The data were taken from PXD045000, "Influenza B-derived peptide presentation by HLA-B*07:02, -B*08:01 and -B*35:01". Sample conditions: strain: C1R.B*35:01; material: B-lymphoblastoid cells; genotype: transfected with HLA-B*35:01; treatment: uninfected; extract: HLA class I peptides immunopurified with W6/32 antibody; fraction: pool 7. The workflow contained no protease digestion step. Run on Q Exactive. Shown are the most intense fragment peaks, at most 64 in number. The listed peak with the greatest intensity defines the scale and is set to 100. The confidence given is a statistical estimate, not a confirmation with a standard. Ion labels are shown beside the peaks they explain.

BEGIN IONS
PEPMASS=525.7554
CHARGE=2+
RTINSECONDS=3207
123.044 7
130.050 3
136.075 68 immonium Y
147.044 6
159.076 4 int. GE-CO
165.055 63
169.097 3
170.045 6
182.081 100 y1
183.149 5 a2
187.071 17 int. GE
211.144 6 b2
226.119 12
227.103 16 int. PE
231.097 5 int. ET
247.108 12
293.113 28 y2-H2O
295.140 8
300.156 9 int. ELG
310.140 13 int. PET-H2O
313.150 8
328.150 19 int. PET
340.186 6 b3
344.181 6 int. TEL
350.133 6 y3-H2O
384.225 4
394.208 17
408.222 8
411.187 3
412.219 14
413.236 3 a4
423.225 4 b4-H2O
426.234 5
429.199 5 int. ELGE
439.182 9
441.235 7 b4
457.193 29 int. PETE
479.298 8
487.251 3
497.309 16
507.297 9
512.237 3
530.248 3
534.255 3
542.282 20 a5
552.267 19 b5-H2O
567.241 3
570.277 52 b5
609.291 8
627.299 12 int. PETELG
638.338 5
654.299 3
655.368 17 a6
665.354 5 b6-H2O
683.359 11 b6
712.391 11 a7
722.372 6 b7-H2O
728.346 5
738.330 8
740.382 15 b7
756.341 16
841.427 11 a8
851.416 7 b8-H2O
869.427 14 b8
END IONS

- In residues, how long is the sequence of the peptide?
  Residues: 9.

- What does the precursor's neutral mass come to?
  The neutral mass is 1049.496 Da, from (m/z − 1.00728) × 2.

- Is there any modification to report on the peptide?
  No, there is none to report.

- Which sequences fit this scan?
  #1 LPETELGEY - 95%

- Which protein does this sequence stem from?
  Ubiquitin-like protein 7 (UBL7, Q96S82), residues 25 to 33.

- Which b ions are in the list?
  b2, b3, b4, b5, b6, b7 and b8.